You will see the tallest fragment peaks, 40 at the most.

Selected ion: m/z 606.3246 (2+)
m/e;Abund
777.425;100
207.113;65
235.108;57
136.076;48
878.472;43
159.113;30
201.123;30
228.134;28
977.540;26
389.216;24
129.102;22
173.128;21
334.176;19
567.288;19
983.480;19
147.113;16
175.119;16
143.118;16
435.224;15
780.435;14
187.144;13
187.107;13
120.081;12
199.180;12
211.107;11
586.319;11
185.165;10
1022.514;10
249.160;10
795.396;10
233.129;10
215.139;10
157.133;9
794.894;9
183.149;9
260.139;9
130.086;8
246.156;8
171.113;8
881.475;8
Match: AYVTPIYASAR
Assignment confidence: almost certain
Modifications: none; Formula: C56H86N14O16; Error: +0.0 ppm; Intensity explained: 59%; Bond coverage: 6 of 10; Order not shown by the fragments: A1-Y2, P5-I6, Y7-S9
Peak identities:
* 136.08 = Imm-Y
* 173.13 = int. VT-CO
* 175.12 = y1
* 201.12 = int. VT
* 207.11 = a2
* 235.11 = b2
* 246.16 = y2
* 334.18 = b3
* 389.22 = y7++
* 435.22 = b4
* 567.29 = y5
* 777.43 = y7
* 878.47 = y8
* 977.54 = y9

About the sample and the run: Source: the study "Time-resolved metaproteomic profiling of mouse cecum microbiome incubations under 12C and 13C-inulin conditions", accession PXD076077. The digest was prepared with trypsin. Instrument = Orbitrap Fusion; fragmentation = HCD.